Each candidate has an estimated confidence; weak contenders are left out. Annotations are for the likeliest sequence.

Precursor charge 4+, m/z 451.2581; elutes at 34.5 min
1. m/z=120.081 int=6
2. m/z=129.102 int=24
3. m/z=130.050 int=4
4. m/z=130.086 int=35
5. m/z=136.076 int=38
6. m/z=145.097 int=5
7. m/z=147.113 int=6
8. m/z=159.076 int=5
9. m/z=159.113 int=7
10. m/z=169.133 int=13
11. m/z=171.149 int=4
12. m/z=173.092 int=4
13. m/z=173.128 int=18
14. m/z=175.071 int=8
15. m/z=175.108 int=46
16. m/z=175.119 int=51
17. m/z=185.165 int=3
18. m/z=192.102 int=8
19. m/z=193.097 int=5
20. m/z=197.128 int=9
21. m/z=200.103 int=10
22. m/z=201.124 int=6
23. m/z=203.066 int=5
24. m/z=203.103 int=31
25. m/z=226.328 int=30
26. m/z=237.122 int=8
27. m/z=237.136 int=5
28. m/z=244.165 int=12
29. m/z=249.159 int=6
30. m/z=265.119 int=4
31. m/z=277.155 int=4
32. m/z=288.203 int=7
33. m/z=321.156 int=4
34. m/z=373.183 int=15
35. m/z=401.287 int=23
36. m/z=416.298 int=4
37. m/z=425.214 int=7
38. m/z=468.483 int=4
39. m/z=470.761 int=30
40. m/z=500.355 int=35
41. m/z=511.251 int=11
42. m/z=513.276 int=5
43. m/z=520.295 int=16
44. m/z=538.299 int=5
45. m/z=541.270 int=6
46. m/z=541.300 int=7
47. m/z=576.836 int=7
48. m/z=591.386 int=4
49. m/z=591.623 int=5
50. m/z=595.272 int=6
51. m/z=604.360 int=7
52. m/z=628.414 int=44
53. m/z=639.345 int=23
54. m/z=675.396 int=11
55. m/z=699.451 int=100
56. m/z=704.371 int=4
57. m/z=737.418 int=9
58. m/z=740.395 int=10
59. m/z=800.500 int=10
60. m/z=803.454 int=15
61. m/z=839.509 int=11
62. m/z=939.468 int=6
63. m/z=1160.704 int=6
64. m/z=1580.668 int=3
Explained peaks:
  129.10 y1-H2O
  130.09 y1-NH3
  147.11 y1
  244.17 y2
  373.18 b3
  513.28 a5
  520.30 b15+++
  541.27 b5
  541.30 y5
  737.42 y7
  1160.70 y11
Likeliest peptide: RTDPATPVVKPVPEAPK [very likely]
Calculated monoisotopic mass: 1801.0098 Da; Share of listed intensity explained: 16%; Order taken from the database: R1-D3, P4-A5, P7-K10, P11-V12, P13-A15
Likely interfering peptide: TTAQVLIR [z=2] - y1 175.12, b2 203.10, y2 288.20, y3 401.29, y4 500.36, y5 628.41, y6 699.45, y7 800.50

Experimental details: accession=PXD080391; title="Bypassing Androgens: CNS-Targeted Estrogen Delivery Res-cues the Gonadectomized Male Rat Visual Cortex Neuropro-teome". Species sampled: Rattus norvegicus. The proteins underwent trypsin digestion. The peptides were measured on Orbitrap Exploris 480.